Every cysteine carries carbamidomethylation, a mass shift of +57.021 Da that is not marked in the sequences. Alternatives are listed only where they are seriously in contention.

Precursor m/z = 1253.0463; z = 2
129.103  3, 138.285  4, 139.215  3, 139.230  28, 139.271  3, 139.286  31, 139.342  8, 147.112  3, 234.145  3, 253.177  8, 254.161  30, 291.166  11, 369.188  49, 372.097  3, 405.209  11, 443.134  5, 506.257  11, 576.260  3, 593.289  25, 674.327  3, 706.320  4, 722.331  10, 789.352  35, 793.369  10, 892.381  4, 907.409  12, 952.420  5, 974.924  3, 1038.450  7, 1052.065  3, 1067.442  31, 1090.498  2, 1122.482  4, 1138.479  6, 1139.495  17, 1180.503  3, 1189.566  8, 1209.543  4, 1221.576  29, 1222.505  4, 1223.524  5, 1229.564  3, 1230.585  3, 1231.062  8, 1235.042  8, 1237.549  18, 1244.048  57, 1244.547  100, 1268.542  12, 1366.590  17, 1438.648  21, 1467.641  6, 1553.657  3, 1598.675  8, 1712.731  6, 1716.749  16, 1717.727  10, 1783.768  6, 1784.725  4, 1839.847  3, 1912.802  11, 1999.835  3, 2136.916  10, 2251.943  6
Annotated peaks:
129.103 → y1-H2O
147.112 → y1
234.145 → y2
254.161 → b2
291.166 → y3
369.188 → b3
405.209 → y4
506.257 → y5
576.260 → y6-NH3
593.289 → y6
674.327 → b6
722.331 → y7
789.352 → b7
793.369 → y8
892.381 → b16^2
907.409 → y9
952.420 → b8
1038.450 → y10
1067.442 → b9
1122.482 → y11-NH3
1138.479 → b10
1139.495 → y11
1237.549 → b11
1244.048 → precursor-H2O^2
1244.547 → precursor-H2O^2 iso1
1268.542 → y12
1366.590 → b12
1438.648 → y14
1467.641 → b13
1598.675 → b14
1712.731 → b15
1716.749 → y16
1783.768 → b16
1912.802 → b17
1999.835 → b18
2136.916 → y20
2251.943 → y21
Call: RPDGTFDYDAVETMNAESTNGSK
Assignment confidence: 99%
Mods: none; Elemental formula: C103H157N29O42S; Monoisotopic mass: 2504.0762 Da; Share of listed intensity explained: 75%; Bonds covered: 19 of 22; Observed mass: 2504.078 Da; Order not fixed by the main ion series: R1-P2, G4-F6

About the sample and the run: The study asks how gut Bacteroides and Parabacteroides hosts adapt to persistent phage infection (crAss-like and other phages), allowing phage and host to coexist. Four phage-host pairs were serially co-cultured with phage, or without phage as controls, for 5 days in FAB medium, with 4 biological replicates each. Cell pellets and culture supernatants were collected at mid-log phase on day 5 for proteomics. Peptides were produced with trypsin as the protease. For these measurements the instrument was Orbitrap Exploris 480 and fragmentation was done by HCD.